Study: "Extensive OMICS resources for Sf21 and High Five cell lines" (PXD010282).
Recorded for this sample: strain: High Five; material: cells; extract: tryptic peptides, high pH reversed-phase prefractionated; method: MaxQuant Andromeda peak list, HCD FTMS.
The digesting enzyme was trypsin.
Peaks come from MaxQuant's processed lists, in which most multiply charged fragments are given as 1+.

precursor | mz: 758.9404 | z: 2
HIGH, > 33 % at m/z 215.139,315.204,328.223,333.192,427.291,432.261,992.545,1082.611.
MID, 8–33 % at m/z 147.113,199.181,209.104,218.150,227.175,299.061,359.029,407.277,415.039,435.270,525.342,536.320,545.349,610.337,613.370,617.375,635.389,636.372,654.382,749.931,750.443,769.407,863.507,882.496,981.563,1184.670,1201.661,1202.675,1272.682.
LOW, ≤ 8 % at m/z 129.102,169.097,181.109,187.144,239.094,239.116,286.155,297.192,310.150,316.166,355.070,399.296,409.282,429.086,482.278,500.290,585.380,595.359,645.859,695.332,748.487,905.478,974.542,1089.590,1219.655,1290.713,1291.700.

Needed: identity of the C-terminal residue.
Lysine, K.

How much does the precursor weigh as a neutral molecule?
In daltons, 1515.866, from (m/z − 1.00728) × 2.

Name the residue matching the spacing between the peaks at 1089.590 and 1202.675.
The two peaks differ by 113.085; this matches leucine or isoleucine (L/I), residue mass 113.084.

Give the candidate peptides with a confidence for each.
LLAHTVLDEPLPAK
Posterior probability: 99%

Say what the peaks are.
129.102 is y1-H2O | 147.113 is y1 | 169.097 is int PA | 181.109 is int AH-CO | 199.181 is a2 | 209.104 is int AH | 218.150 is y2 | 227.175 is b2 | 239.116 is int HT | 297.192 is y3-H2O | 310.150 is int AHT | 315.204 is y3 | 407.277 is a4 | 432.261 is b8 2+ | 435.270 is b4 | 482.278 is y9-H2O 2+ | 525.342 is y5 | 536.320 is b5 | 610.337 is y11 2+ | 617.375 is b6-H2O | 635.389 is b6 | 636.372 is y6-H2O | 645.859 is y12 2+ | 654.382 is y6 | 749.931 is precursor-H2O 2+ | 769.407 is y7 | 863.507 is b8 | 882.496 is y8 | 974.542 is b9-H2O | 981.563 is y9 | 992.545 is b9 | 1082.611 is y10 | 1089.590 is b10 | 1184.670 is b11-H2O | 1201.661 is y11-H2O | 1202.675 is b11 | 1219.655 is y11 | 1272.682 is y12-H2O | 1290.713 is y12

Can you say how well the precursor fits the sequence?
Calculation gives m/z 758.9403, hence an error of +0.1 ppm.

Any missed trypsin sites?
There are none.

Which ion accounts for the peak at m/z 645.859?
For m/z 645.859, the assignment is y12 2+: the last 12 residues (AHTVLDEPLPAK), charge 2+.

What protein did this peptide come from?
Exocyst complex component 7 (LOC118263296, A0A2H1X227, Spodoptera frugiperda), residues 577 to 590; it is shared, with other genes numbering 2.